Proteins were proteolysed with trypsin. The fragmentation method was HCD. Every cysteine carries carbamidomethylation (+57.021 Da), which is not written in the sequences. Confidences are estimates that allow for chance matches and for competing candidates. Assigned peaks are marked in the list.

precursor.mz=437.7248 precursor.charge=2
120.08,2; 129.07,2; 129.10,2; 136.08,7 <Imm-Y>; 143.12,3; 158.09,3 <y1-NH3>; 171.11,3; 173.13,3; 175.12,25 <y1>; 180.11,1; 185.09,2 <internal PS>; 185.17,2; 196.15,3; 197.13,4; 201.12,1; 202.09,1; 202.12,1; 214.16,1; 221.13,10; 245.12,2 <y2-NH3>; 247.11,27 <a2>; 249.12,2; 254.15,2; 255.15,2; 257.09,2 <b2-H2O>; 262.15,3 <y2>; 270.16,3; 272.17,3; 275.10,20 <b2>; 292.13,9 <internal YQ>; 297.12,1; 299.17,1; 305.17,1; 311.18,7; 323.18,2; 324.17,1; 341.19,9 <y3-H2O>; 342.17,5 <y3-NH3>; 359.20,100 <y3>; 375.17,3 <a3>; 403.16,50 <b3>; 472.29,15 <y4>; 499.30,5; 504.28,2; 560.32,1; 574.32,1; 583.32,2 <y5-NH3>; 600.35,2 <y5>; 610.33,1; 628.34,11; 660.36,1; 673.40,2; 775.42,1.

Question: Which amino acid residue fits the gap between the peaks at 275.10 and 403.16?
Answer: Between the peaks lies a gap of 128.06, matching glutamine (Q), for which the residue mass is 128.06.

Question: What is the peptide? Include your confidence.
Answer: (pyro)-QYQIPSR - 99%

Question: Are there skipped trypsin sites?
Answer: None were missed.